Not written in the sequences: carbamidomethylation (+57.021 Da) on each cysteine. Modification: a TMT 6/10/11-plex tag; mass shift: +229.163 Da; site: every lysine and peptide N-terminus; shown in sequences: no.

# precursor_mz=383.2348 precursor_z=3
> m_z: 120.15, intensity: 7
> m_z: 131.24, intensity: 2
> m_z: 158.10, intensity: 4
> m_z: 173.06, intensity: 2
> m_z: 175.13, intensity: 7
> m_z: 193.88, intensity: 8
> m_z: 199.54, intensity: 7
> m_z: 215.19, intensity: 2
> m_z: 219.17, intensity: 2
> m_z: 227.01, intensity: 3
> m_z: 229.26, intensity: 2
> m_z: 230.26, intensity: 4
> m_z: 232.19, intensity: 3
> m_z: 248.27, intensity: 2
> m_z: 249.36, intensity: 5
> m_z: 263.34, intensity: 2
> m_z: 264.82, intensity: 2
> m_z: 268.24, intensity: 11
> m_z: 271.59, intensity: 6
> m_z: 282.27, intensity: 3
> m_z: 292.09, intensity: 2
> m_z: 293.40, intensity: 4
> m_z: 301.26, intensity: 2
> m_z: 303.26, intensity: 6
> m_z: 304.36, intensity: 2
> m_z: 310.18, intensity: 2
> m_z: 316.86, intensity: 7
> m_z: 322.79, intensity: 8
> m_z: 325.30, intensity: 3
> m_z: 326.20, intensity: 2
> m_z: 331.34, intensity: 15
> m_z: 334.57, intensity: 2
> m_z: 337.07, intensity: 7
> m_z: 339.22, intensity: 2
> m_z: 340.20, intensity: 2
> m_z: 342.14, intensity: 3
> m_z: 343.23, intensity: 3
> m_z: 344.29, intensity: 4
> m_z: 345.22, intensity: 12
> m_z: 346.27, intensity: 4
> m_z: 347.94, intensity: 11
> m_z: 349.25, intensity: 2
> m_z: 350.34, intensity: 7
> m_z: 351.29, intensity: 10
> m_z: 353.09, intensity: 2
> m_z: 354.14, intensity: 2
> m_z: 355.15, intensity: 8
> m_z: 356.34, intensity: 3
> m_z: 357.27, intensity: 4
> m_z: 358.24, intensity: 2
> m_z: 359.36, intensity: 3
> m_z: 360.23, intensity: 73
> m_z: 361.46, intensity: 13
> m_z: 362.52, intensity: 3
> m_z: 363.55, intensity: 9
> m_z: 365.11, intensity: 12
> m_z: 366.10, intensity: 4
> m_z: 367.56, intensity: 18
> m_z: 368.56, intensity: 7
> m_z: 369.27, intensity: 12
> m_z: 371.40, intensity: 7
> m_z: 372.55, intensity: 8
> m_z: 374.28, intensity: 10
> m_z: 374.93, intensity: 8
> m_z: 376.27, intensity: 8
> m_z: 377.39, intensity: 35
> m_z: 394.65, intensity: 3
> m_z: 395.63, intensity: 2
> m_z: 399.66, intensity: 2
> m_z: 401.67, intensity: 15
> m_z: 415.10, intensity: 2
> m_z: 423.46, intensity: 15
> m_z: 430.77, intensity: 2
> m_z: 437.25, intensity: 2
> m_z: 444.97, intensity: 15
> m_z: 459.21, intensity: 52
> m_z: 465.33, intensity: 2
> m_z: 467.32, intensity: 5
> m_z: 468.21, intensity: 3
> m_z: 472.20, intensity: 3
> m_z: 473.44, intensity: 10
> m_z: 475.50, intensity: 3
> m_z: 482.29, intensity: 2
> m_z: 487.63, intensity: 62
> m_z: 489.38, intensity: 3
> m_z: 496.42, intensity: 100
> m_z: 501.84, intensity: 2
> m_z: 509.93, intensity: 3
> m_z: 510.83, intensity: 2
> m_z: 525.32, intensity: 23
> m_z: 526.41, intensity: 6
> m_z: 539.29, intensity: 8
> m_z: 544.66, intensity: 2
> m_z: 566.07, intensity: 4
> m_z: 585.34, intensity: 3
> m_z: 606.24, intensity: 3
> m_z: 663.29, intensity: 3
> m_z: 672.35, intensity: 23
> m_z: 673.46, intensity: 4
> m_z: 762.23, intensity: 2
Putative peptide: RVGFVGAGR, probability 99%
Modifications: only the fixed ones; Formula: C48[13C]4H87N16[15N]O12; Precursor mass error: +0.1 ppm; Matched intensity: 37%; Measured neutral mass: 1146.683 Da; Order taken from the database: none
Labelled peaks:
175.13,y1
232.19,y2
303.26,y3
360.23,y4
459.21,y5
606.24,y6
663.29,y7
193.88,b1++
345.22,b4++
423.46,b6++
487.63,b8++
525.32,b3-NH3
377.39,p-H2O+++
120.15,immonium F
526.41,b3-NH3 isotope

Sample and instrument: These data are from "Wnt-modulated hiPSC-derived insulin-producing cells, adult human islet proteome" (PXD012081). The sample under study is from Homo sapiens. Sample details: run type: fraction series; material: hiPSC-derived pancreatic endocrine cells and adult pancreatic islets (mixed in TMT pool); extract: basic pH reversed-phase peptide fraction. Proteolytic enzyme: trypsin. Acquired on Orbitrap Fusion with CID. Fragments were measured at unit resolution, so match them within 0.5 m/z.